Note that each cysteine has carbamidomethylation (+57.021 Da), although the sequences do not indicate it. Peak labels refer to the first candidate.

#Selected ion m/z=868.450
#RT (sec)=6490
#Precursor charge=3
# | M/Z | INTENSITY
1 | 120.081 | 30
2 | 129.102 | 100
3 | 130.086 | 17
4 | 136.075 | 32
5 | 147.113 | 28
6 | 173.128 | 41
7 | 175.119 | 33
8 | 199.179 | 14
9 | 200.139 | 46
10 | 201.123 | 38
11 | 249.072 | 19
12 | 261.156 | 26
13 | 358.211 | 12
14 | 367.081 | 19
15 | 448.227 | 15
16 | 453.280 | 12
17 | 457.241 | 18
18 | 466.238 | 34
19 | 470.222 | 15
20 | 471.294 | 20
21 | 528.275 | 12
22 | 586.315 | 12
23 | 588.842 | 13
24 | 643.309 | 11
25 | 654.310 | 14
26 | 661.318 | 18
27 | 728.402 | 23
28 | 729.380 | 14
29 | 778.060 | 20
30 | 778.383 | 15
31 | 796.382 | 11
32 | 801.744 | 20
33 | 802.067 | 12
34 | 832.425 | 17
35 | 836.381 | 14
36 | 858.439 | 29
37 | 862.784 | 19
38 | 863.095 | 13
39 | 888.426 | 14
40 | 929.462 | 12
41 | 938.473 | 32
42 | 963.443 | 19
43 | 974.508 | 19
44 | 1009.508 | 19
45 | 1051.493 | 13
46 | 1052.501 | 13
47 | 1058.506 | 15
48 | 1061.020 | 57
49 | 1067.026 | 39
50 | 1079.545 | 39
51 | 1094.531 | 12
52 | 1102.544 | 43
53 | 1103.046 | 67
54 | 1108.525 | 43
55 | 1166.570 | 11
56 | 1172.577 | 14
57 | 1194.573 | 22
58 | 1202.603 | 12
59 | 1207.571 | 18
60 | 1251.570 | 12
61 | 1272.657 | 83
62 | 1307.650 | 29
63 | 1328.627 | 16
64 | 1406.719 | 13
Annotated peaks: 147.113 -> y1, 261.156 -> y2, 1079.545 -> y9, 1194.573 -> y10, 1307.650 -> y11, 1406.719 -> y12, 832.425 -> y14++, 938.473 -> y16++, 1009.508 -> y18++, 1067.026 -> y19++, 1102.544 -> y20++, 778.060 -> y21+++, 801.744 -> y22+++, 201.123 -> b2, 471.294 -> b5, 586.315 -> b6, 728.402 -> b8, 129.102 -> y1-H2O, 130.086 -> y1-NH3, 974.508 -> y8-H2O, 929.462 -> y16-H2O++, 1058.506 -> y19-NH3++, 453.280 -> b5-H2O, 1051.493 -> b11-H2O, 1052.501 -> b11-NH3, 173.128 -> a2, 862.784 -> parent-NH3+++, 448.227 -> internal SGFR, 470.222 -> internal PDEK, 528.275 -> internal REIE, 120.081 -> imm F, 1103.046 -> y20++ isotope
Sequences that fit:
1) SLAKADAAPDEKVLDSGFREIENK, probability 0.90
Share of listed intensity explained: 55% | Backbone bonds with an ion: 13 of 23 | Protein: Polymeric immunoglobulin receptor (PIGR, P01833) | Taxon: Homo sapiens | Neutral mass: 2602.328 Da

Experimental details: Source species: Homo sapiens. Experimental condition: run type: fraction series; strain: HEK293; material: cells; dose: 250 µg peptide; fraction: 03. Ions fragmented via HCD.